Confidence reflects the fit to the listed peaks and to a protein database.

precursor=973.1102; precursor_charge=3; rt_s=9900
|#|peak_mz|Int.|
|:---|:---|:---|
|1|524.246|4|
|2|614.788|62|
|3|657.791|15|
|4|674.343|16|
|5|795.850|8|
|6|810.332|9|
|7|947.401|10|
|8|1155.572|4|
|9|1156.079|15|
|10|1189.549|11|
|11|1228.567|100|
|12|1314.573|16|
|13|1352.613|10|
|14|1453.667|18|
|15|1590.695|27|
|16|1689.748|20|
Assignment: ARPYSGYENFEFEVPLAHNGDAYDR, 0.90
Formula: C131H181N35O42
Intensity explained: 78%
Bonds covered: 6 of 24
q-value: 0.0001
Neutral mass: 2916.309 Da
Order not shown by the fragments: A1-E11, F12-E13, P15-A17, N19-D21, A22-R25
Peak labels: 1228.567: y11, 614.788: y11^2, 1590.695: b13, 1689.748: b14, 1314.573: b11, 657.791: b11^2, 947.401: y8, 810.332: y7, 795.850: b13^2, 524.246: y4

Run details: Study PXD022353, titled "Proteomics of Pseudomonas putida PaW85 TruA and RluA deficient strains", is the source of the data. Sample: Pseudomonas putida KT2440. The sample: strain: PaW85 (KT2440 isogenic); material: whole cells; genotype: wild type; medium: M9 glucose + casamino acids; time: mid-log phase. Proteins were proteolysed with trypsin. Instrument: LTQ Orbitrap XL.